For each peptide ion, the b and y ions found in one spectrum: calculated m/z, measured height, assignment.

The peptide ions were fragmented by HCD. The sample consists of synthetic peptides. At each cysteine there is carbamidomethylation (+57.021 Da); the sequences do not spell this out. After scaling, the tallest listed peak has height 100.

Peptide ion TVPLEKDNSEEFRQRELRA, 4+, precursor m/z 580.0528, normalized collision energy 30
(201.123 10) <b2>
(512.262 6) <y12^3+>
(550.605 1) <y13^3+>
(593.303 6) <y14^3+>
(636.317 16) <y15^3+>
(674.012 13) <y16^3+>
(706.363 100) <y17^3+>
(767.890 1) <y12^2+>

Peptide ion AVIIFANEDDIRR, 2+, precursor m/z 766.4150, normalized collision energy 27
(171.113 30) <b2>
(175.119 81) <y1>
(284.197 100) <b3>
(397.281 42) <b4>
(444.304 81) <y3>
(544.349 17) <b5>
(559.331 87) <y4>
(568.278 32) <y9^2+>
(615.386 20) <b6>
(624.820 45) <y10^2+>
(674.358 25) <y5>
(681.362 82) <y11^2+>
(858.472 17) <b8>
(988.481 21) <y8>
(1088.526 18) <b10>
(1135.549 40) <y9>
(1357.711 58) <b12>

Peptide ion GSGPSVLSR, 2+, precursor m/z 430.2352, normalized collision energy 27
(145.061 9) <b2>
(175.119 5) <y1>
(202.082 1) <b3>
(262.151 17) <y2>
(281.171 1) <y5^2+>
(299.135 2) <b4>
(329.698 100) <y6^2+>
(358.208 39) <y7^2+>
(375.235 65) <y3>
(401.725 4) <y8^2+>
(474.303 29) <y4>
(485.235 1) <b6>
(561.336 51) <y5>
(658.388 27) <y6>
(715.410 28) <y7>

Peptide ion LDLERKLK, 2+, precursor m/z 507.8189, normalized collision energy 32
(147.113 42) <y1>
(229.118 32) <b2>
(260.197 15) <y2>
(342.202 7) <b3>
(378.224 4) <b6^2+>
(388.292 7) <y3>
(393.763 100) <y6^2+>
(434.766 20) <b7^2+>
(451.277 50) <y7^2+>
(471.245 4) <b4>
(544.393 17) <y4>
(627.346 9) <b5>
(673.436 31) <y5>
(755.441 55) <b6>
(786.520 52) <y6>
(868.525 48) <b7>
(901.547 70) <y7>

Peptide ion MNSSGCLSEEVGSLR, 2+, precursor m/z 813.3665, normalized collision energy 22
(175.119 17) <y1>
(246.091 37) <b2>
(288.203 11) <y2>
(333.123 24) <b3>
(375.235 13) <y3>
(420.155 13) <b4>
(432.257 69) <y4>
(477.176 2) <b5>
(531.325 25) <y5>
(603.793 3) <y11^2+>
(637.207 8) <b6>
(647.309 3) <y12^2+>
(660.367 26) <y6>
(690.825 47) <y13^2+>
(747.846 27) <y14^2+>
(750.291 17) <b7>
(789.410 36) <y7>
(837.323 8) <b8>
(876.442 100) <y8>
(966.366 8) <b9>
(989.526 52) <y9>
(1095.408 12) <b10>
(1149.557 26) <y10>
(1194.477 22) <b11>
(1206.578 57) <y11>
(1293.610 45) <y12>
(1380.642 50) <y13>
(1451.614 3) <b14>
(1494.685 4) <y14>

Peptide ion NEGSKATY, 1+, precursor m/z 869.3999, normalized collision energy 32
(182.081 9) <y1>
(244.093 62) <b2>
(301.114 28) <b3>
(388.146 48) <b4>
(482.261 40) <y4>
(516.241 28) <b5>
(587.278 100) <b6>
(626.314 27) <y6>
(688.326 49) <b7>
(755.357 11) <y7>

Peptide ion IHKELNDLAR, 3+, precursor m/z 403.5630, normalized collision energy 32
(175.119 46) <y1>
(180.124 2) <y3^2+>
(246.156 85) <y2>
(251.150 32) <b2>
(254.648 4) <b4^2+>
(311.190 2) <b5^2+>
(351.201 2) <y6^2+>
(359.240 100) <y3>
(368.211 2) <b6^2+>
(379.245 5) <b3>
(425.725 5) <b7^2+>
(474.267 76) <y4>
(479.769 22) <y8^2+>
(508.288 22) <b4>
(548.299 38) <y9^2+>
(588.310 30) <y5>
(621.372 9) <b5>
(701.394 21) <y6>
(830.437 40) <y7>
(850.442 1) <b7>
(958.532 16) <y8>

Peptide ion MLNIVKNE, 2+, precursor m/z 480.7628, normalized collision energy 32
(148.060 9) <y1>
(245.132 55) <b2>
(262.103 33) <y2>
(301.679 2) <y5^2+>
(359.175 53) <b3>
(390.198 100) <y3>
(472.259 16) <b4>
(489.267 73) <y4>
(571.327 2) <b5>
(602.351 19) <y5>
(716.394 55) <y6>
(813.465 3) <b7>
(829.478 16) <y7>